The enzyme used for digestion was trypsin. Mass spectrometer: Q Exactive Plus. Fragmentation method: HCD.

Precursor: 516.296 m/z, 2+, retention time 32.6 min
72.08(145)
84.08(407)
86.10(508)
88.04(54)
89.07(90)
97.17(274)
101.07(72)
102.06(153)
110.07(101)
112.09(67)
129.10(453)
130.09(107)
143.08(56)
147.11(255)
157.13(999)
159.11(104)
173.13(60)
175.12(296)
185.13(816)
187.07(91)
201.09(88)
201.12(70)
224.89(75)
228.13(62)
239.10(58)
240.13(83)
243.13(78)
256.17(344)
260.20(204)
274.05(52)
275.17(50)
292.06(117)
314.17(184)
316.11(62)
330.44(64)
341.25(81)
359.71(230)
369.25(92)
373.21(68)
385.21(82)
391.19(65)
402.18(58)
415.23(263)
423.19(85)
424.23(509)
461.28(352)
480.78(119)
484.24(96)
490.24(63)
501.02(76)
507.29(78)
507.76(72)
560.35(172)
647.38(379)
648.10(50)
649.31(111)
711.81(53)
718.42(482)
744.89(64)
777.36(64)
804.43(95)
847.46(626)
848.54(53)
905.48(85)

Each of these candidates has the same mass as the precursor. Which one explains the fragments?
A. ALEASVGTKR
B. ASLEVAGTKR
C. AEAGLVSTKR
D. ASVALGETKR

Which one? A, ALEASVGTKR. Compare the matched b and y ions: 12 for A, 3 for B, 3 for C and 2 for D.

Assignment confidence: 99%
Matched peaks: {"72.08": "V immonium", "84.08": "K-NH3 immonium", "86.10": "L/I immonium", "102.06": "E immonium", "112.09": "R-NH3 immonium", "157.13": "a2+", "175.12": "y1+", "185.13": "b2+", "201.09": "internal EA", "243.13": "internal LE", "314.17": "b3+", "359.71": "y7++", "385.21": "b4+", "415.23": "y8-H2O++", "424.23": "y8++", "461.28": "y4+", "480.78": "y9++", "507.29": "p-H2O++", "560.35": "y5+", "647.38": "y6+", "718.42": "y7+", "847.46": "y8+"}